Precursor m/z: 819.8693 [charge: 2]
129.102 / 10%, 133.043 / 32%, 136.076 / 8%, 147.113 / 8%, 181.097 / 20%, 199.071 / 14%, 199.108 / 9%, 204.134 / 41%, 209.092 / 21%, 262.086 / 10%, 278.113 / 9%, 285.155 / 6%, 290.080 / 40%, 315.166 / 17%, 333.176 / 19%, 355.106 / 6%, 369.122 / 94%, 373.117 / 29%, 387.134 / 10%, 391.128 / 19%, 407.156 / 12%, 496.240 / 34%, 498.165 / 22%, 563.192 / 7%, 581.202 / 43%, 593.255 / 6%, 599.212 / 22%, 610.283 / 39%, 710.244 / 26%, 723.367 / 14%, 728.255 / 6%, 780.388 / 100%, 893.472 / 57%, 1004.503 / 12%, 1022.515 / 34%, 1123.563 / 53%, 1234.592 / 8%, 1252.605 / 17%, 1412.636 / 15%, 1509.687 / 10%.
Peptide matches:
1. EPC(+57.02)ETELGLNYEGK [99%]
PTMs: carbamidomethylation on C3
Monoisotopic mass: 1637.7243 Da
Error: -0.2 ppm
Explained intensity: 88%
Bond coverage: 13 of 13
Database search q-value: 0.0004
Taxon: Xenopus laevis
Precursor neutral mass: 1637.724 Da
Annotation: 147.11 -> y1 +K, 204.13 -> y2 +G, 333.18 -> y3 +E, 496.24 -> y4 +Y, 610.28 -> y5 +N, 723.37 -> y6 +L, 780.39 -> y7 +G, 893.47 -> y8 +L, 1022.52 -> y9 +E, 1123.56 -> y10 +T, 1252.61 -> y11 +E, 1412.64 -> y12 +C(+57.02), 1509.69 -> y13 +P, 387.13 -> b3 +EPC(+57.02), 129.10 -> y1-H2O, 315.17 -> y3-H2O, 593.26 -> y5-NH3, 1004.50 -> y9-H2O, 1234.59 -> y11-H2O, 209.09 -> b2-H2O, 369.12 -> b3-H2O, 498.17 -> b4-H2O, 599.21 -> b5-H2O, 728.26 -> b6-H2O, 199.11 -> a2, 262.09 -> int(C(+57.02)E-CO), 278.11 -> int(NY), 285.16 -> int(GLN), 290.08 -> int(C(+57.02)E), 373.12 -> int(C(+57.02)ET-H2O), 391.13 -> int(C(+57.02)ET), 407.16 -> int(NYE), 133.04 -> imm. C(cam), 136.08 -> imm. Y

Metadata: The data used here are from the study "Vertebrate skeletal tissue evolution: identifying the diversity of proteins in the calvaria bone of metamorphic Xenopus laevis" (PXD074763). This one is from Xenopus laevis. Recorded for this sample: material: calvaria bone (frontoparietal); time: stage NF60 (metamorphic tadpole). Enzyme used for proteolysis: trypsin. Spectra were acquired on Q Exactive HF-X. Peaks come from MaxQuant's processed lists, in which most multiply charged fragments are given as 1+.